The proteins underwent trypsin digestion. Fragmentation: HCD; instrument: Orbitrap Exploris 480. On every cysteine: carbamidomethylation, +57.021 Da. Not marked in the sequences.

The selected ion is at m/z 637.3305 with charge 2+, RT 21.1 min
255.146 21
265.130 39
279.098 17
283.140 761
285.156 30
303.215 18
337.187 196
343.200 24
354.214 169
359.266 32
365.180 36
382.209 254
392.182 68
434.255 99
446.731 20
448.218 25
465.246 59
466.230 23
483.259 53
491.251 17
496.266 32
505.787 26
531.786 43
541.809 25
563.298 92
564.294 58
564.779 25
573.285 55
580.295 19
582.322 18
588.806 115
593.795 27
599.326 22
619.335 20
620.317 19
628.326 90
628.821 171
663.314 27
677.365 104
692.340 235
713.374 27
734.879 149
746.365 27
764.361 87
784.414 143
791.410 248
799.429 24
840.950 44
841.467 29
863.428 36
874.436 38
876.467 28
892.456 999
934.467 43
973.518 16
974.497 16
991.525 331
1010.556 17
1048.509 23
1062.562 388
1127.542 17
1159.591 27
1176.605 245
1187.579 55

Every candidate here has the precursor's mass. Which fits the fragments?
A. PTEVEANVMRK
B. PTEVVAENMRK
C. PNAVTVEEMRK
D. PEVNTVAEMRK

Choice C (PNAVTVEEMRK).

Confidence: very high
Explained peaks:
ion	m/z
y2	303.215
y3	434.255
y4	563.298
y5	692.340
y6	791.410
y7	892.456
y7++	446.731
y8	991.525
y8++	496.266
y9	1062.562
y9++	531.786
y10	1176.605
y10++	588.806
b3	283.140
b4	382.209
b5	483.259
b6	582.322
b10	1127.542
y8-H2O	973.518
y8-NH3	974.497
y10-NH3++	580.295
b3-H2O	265.130
b4-NH3	365.180
b5-H2O	465.246
b5-NH3	466.230
a3	255.146
a4	354.214
precursor-H2O++	628.326
precursor-NH3++	628.821
int NAV	285.156